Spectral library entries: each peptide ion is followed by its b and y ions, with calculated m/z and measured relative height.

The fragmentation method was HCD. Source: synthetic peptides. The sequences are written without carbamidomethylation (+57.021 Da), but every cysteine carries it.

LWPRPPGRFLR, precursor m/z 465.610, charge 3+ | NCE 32
175.1190 : 0.214 = y1
288.2030 : 0.026 = y2
300.1707 : 0.136 = b2
421.7534 : 0.246 = y7^2+
435.2714 : 0.032 = y3
480.7800 : 0.028 = b8^2+
499.8040 : 0.026 = y8^2+
548.3303 : 1.000 = y9^2+
554.3141 : 0.067 = b9^2+
610.8562 : 0.039 = b10^2+
641.3700 : 0.146 = y10^2+
804.4515 : 0.017 = b7
842.4995 : 0.094 = y7

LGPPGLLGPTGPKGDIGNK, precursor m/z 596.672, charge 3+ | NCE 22
147.1128 : 0.024 = y1
171.1128 : 0.101 = b2
261.1557 : 0.010 = y2
268.1656 : 0.138 = b3
365.2183 : 0.059 = b4
422.2398 : 0.047 = b5
431.2613 : 0.072 = y4
535.3239 : 0.100 = b6
542.2933 : 0.044 = y11^2+
570.8040 : 0.244 = y12^2+
627.3461 : 0.175 = y13^2+
648.4079 : 0.068 = b7
679.3774 : 0.027 = b15^2+
683.8881 : 0.060 = y14^2+
712.3988 : 0.162 = y15^2+
760.9252 : 1.000 = y16^2+
809.4516 : 0.197 = y17^2+
837.9623 : 0.187 = y18^2+

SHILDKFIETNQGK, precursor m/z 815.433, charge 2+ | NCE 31
147.1128 : 0.212 = y1
204.1343 : 0.114 = y2
225.0982 : 1.000 = b2
332.1928 : 0.112 = y3
338.1823 : 0.764 = b3
446.2358 : 0.106 = y4
451.2664 : 0.120 = b4
547.2834 : 0.202 = y5
566.2933 : 0.222 = b5
676.3260 : 0.173 = y6
694.3882 : 0.097 = b6
703.3879 : 0.088 = y12^2+
713.8699 : 0.034 = b12^2+
771.9174 : 0.062 = y13^2+
789.4101 : 0.146 = y7
841.4567 : 0.103 = b7
936.4785 : 0.193 = y8
954.5407 : 0.082 = b8
1064.5735 : 0.189 = y9
1083.5834 : 0.066 = b9
1179.6005 : 0.205 = y10
1184.6310 : 0.024 = b10
1292.6844 : 0.425 = y11
1298.6740 : 0.023 = b11
1405.7686 : 0.181 = y12

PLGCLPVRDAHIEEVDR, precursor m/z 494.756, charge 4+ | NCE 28
175.1190 : 0.216 = y1
211.1441 : 0.144 = b2
268.1656 : 0.013 = b3
290.1459 : 0.013 = y2
380.6954 : 0.061 = y6^2+
389.2143 : 0.056 = y3
406.2134 : 0.091 = b11^3+
428.1962 : 0.021 = b4
449.2249 : 0.043 = y7^2+
479.2478 : 0.054 = y12^3+
484.7434 : 0.302 = y8^2+
486.9222 : 0.071 = b13^3+
504.7684 : 0.134 = b9^2+
516.9425 : 0.019 = y13^3+
518.2569 : 0.235 = y4
529.9365 : 0.017 = b14^3+
540.2869 : 0.077 = b10^2+
541.2803 : 0.025 = b5
570.2860 : 0.082 = y14^3+
589.2932 : 1.000 = y15^3+
601.3016 : 0.098 = b16^3+
608.8164 : 0.283 = b11^2+
620.3074 : 0.018 = y10^2+
626.9879 : 0.843 = y16^3+
647.2995 : 0.538 = y5
718.3680 : 0.457 = y12^2+
760.3835 : 0.255 = y6
774.9101 : 0.119 = y13^2+
854.9254 : 0.037 = y14^2+
883.4362 : 0.090 = y15^2+
1079.5667 : 0.077 = b10

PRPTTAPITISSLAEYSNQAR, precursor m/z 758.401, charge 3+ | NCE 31
175.1190 : 0.145 = y1
246.1561 : 0.093 = y2
254.1611 : 0.075 = b2
312.6768 : 0.015 = b6^2+
361.2032 : 0.221 = b7^2+
374.2146 : 0.028 = y3
417.7452 : 0.089 = b8^2+
468.2691 : 0.381 = b9^2+
488.2576 : 0.177 = y4
524.8111 : 0.082 = b10^2+
553.3093 : 0.048 = b5
568.3271 : 0.100 = b11^2+
575.2896 : 0.392 = y5
611.8431 : 0.052 = b12^2+
624.3464 : 0.377 = b6
703.9037 : 0.023 = b14^2+
738.3529 : 0.553 = y6
768.4250 : 0.051 = b15^2+
834.4832 : 0.304 = b8
867.3955 : 0.692 = y7
893.4727 : 0.023 = b17^2+
935.5309 : 0.200 = b9
938.4326 : 1.000 = y8
1048.6150 : 0.098 = b10
1051.5167 : 0.202 = y9
1135.6470 : 0.025 = b11
1138.5487 : 0.228 = y10
1222.6790 : 0.052 = b12
1225.5808 : 0.249 = y11
1338.6648 : 0.022 = y12

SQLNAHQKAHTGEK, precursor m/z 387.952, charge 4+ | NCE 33
147.1128 : 0.740 = y1
216.0979 : 0.736 = b2
276.1554 : 0.086 = y2
286.1454 : 0.252 = y5^2+
333.1768 : 0.532 = y3
345.8492 : 0.172 = y9^3+
369.5282 : 0.168 = y10^3+
385.7114 : 0.081 = y7^2+
390.1934 : 0.137 = b7^2+
407.5425 : 0.104 = y11^3+
434.2245 : 0.881 = y4
445.2372 : 0.364 = y12^3+
449.7407 : 0.080 = y8^2+
518.2701 : 1.000 = y9^2+
553.7887 : 0.518 = y10^2+
571.2834 : 0.523 = y5
610.8102 : 0.510 = y11^2+
642.3206 : 0.402 = y6
770.4155 : 0.390 = y7
898.4741 : 0.250 = y8

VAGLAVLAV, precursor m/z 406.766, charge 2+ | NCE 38
118.0863 : 1.000 = y1
171.1128 : 0.453 = b2
189.1234 : 0.530 = y2
228.1343 : 0.350 = b3
341.2183 : 0.392 = b4
412.2554 : 0.789 = b5

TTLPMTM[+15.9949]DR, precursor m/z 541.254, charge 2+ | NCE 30
175.1190 : 0.030 = y1
203.1026 : 0.182 = b2
316.1867 : 0.005 = b3
335.1384 : 0.005 = y5^2+
383.6648 : 0.667 = y6^2+
437.1813 : 0.014 = y3
440.2068 : 0.163 = y7^2+
538.2290 : 0.106 = y4
669.2695 : 0.125 = y5
766.3222 : 1.000 = y6
879.4063 : 0.136 = y7

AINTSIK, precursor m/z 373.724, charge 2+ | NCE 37
147.1128 : 1.000 = y1
185.1284 : 0.316 = b2
260.1969 : 0.660 = y2
347.2289 : 0.667 = y3
448.2766 : 0.417 = y4
562.3195 : 0.884 = y5
675.4036 : 0.088 = y6

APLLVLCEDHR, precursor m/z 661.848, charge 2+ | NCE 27
169.0972 : 0.298 = b2
175.1190 : 0.113 = y1
282.1812 : 0.492 = b3
312.1779 : 0.656 = y2
395.2653 : 0.468 = b4
415.1847 : 0.034 = y6^2+
427.2048 : 0.059 = y3
464.7189 : 0.051 = y7^2+
494.3337 : 0.368 = b5
521.2609 : 0.217 = y8^2+
556.2474 : 0.114 = y4
577.8030 : 0.146 = y9^2+
607.4178 : 0.129 = b6
626.3293 : 0.482 = y10^2+
716.2781 : 0.545 = y5
767.4484 : 0.030 = b7
829.3621 : 1.000 = y6
896.4910 : 0.016 = b8
928.4305 : 0.846 = y7
1011.5179 : 0.132 = b9
1041.5146 : 0.417 = y8
1148.5769 : 0.028 = b10
1154.5986 : 0.224 = y9
1251.6514 : 0.008 = y10

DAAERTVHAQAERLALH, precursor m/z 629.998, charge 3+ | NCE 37
156.0768 : 1.000 = y1
187.0713 : 0.069 = b2
258.1085 : 0.023 = b3
269.1608 : 0.046 = y2
440.7172 : 0.122 = b8^2+
476.2358 : 0.039 = b9^2+
504.7829 : 0.033 = y9^2+
540.2651 : 0.057 = b10^2+
573.3123 : 0.020 = y10^2+
644.2998 : 0.036 = b6
718.3555 : 0.063 = b13^2+
738.4257 : 0.031 = y6
743.3682 : 0.175 = b7
774.8975 : 0.032 = b14^2+
809.4628 : 0.103 = y7
810.4161 : 0.156 = b15^2+
851.4608 : 0.032 = y15^2+
866.9581 : 0.118 = b16^2+
937.5214 : 0.065 = y8
1008.5585 : 0.065 = y9

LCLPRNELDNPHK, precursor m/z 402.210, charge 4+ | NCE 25
147.1128 : 0.124 = y1
191.1159 : 0.071 = y3^2+
248.1373 : 0.051 = y4^2+
274.1220 : 0.228 = b2
284.1717 : 0.048 = y2
305.6508 : 0.009 = y5^2+
320.6836 : 0.006 = b5^2+
362.1928 : 0.014 = y6^2+
377.7051 : 0.013 = b6^2+
381.2245 : 0.143 = y3
387.2061 : 0.020 = b3
407.2108 : 0.126 = y10^3+
442.2263 : 0.100 = b7^2+
444.9055 : 0.197 = y11^3+
483.7356 : 0.006 = y8^2+
484.2588 : 0.017 = b4
487.2419 : 0.009 = b12^3+
495.2674 : 0.078 = y4
498.2490 : 0.197 = y12^3+
498.7684 : 0.008 = b8^2+
556.2819 : 0.010 = b9^2+
561.7861 : 0.127 = y9^2+
610.3126 : 1.000 = y10^2+
666.8546 : 0.025 = y11^2+
723.3784 : 0.019 = y6
883.4454 : 0.018 = b7
1111.5564 : 0.007 = b9
1122.5651 : 0.012 = y9